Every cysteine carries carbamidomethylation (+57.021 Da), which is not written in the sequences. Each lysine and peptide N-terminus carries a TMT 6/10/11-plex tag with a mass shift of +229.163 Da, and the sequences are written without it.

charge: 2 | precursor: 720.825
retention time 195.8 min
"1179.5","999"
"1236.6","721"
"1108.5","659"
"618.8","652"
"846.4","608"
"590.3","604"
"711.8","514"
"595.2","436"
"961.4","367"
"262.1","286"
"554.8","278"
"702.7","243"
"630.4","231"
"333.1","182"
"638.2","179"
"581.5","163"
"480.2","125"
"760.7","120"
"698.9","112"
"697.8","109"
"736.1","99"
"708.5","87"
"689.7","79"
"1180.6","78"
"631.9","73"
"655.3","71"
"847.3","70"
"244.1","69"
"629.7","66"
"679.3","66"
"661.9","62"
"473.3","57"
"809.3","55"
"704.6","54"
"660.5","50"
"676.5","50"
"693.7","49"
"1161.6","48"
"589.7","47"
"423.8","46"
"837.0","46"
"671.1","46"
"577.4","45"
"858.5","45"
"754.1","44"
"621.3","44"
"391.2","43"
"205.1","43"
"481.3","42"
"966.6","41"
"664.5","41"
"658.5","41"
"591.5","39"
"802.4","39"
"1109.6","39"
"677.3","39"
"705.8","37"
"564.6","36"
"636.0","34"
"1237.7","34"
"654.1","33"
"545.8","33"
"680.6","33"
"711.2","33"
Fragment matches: 205.1 y1 +W, 262.1 y2 +G, 333.1 y3 +A, 480.2 y4 +F, 595.2 y5 +D, 809.3 y7 +DV, 846.4 b6, 961.4 b7 +D, 1108.5 b8 +F, 1179.5 b9 +A, 1236.6 b10 +G, 244.1 y2-H2O, 1161.6 b9-H2O, 711.8 precursor-H2O(2+), 481.3 y4 iso1, 847.3 b6 iso1, 1109.6 b8 iso1, 1180.6 b9 iso1, 1237.7 b10 iso1
Call: SEGEDVDFAGW
Confidence: high
Mods: only the fixed ones; Theoretical neutral mass: 1439.6408 Da; Explained intensity: 55%; Bond coverage: 6 of 10; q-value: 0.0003; Source protein: Dual specificity mitogen-activated protein kinase kinase 2 (Map2k2, P36506); Taxon: Rattus norvegicus; Observed mass: 1439.635 Da; Cleavage: one end was not made by the enzyme; Residues whose order the peaks leave open: S1-E4, D5-V6

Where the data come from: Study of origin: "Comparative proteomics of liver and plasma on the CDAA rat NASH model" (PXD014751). Organism: Rattus norvegicus. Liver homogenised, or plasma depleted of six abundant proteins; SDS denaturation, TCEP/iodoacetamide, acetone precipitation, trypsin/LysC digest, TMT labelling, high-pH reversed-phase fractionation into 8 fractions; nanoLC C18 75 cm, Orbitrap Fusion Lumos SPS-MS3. Cleavage enzyme: trypsin. The fragmentation method was CID, and the measurements were made on Orbitrap Fusion Lumos. Fragments were measured at unit resolution, so match them within 0.5 m/z.